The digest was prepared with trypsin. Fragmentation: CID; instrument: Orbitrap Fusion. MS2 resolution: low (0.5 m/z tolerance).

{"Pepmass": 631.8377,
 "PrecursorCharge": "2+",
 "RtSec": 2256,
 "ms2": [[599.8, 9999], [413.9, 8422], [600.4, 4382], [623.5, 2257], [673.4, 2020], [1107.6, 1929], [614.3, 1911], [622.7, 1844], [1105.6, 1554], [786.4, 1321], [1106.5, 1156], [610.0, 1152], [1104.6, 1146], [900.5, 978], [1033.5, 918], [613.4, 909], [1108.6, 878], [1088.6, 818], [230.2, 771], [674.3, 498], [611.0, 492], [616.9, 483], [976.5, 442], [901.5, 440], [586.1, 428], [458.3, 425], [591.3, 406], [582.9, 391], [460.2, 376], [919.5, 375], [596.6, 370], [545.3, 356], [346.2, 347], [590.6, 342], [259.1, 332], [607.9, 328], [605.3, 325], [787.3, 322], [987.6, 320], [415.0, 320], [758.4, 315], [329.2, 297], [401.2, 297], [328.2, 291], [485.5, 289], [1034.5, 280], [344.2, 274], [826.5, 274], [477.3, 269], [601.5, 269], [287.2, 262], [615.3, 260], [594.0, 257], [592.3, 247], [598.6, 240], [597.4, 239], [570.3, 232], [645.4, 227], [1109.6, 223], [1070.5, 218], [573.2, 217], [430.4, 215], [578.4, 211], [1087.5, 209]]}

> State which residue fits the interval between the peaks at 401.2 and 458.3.
Spacing 57.1 -> glycine (G), residue mass 57.0.

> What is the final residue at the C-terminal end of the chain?
R, arginine.

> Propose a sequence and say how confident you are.
[TMT6plex]-GGGGSQINSTR
Confidence: very high, 99%
Alternative assignments: none found

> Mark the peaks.
673.4 -> b6 | 622.7 -> parent-H2O++ | 786.4 -> b7 | 900.5 -> b8 | 1088.6 -> b10 | 674.3 -> b6 13C | 976.5 -> y10 | 458.3 -> b4 | 919.5 -> y9 | 545.3 -> b5 | 346.2 -> y3-NH3 | 987.6 -> b9 | 401.2 -> b3 | 344.2 -> b2 | 477.3 -> y4 | 287.2 -> b1 | 645.4 -> a6 | 1070.5 -> b10-H2O

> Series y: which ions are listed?
y4, y9 and y10.